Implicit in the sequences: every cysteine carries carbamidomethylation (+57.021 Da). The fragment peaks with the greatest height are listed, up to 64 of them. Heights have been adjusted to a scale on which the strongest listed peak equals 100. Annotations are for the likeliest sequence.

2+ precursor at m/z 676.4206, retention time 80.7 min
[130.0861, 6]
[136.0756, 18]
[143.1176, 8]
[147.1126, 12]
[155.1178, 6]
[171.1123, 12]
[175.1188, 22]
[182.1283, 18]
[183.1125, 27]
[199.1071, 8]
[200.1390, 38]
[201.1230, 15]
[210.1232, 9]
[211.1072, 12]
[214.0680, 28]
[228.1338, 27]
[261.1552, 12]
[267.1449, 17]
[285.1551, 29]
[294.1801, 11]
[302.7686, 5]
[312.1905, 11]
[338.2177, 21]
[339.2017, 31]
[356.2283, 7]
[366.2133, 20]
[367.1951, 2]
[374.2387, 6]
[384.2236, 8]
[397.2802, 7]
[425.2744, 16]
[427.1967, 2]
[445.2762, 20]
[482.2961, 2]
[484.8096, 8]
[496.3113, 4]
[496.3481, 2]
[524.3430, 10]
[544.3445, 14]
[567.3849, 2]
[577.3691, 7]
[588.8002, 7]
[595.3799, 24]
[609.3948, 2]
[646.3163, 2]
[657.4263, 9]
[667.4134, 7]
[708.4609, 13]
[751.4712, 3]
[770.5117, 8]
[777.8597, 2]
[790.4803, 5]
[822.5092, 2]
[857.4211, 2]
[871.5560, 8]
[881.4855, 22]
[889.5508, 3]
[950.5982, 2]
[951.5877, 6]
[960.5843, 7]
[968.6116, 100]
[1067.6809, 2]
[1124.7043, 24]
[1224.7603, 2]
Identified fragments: y1 +K (147.1126), y2 +N (261.1552), y3 +L (374.2387), y4 +A (445.2762), y5 +V (544.3445), y6 +L (657.4263), y7 +I (770.5117), y8 +T (871.5560), y9 +P (968.6116), y9^2 (484.8096), y10 +V (1067.6809), y11 +G (1124.7043), b2 +QV (228.1338), b3 +G (285.1551), b4 +V (384.2236), y1-NH3 (130.0861), y3-H2O (356.2283), y9-H2O (950.5982), y9-NH3 (951.5877), b2-H2O (210.1232), b2-NH3 (211.1072), b3-H2O (267.1449), b4-H2O (366.2133), b4-NH3 (367.1951), b8-H2O (790.4803), b9-H2O (889.5508), b10-H2O (960.5843), a2 (200.1390), parent-H2O^2 (667.4134), int VA-CO (143.1176), int VA (171.1123), int PT (199.1071), int PTI-H2O (294.1801), int PTI (312.1905), int ILVA (397.2802), int PTIL (425.2744), int PTILV (524.3430), int PTILVA (595.3799)
Peptide: QVGVPTILVALNK
Match probability: 99%
Next best: none
PTMs: none
Calculated monoisotopic mass: 1350.8235 Da
Precursor mass error: +2.3 ppm
Matched intensity: 67%
Bonds covered: 11 of 12
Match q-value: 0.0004

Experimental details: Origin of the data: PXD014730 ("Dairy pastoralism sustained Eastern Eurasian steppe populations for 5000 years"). The sample: organism: Homo sapiens (ancient); material: dental calculus; extract: demineralized, SP3 protein extraction. Proteolysis: trypsin. Instrument | Q Exactive.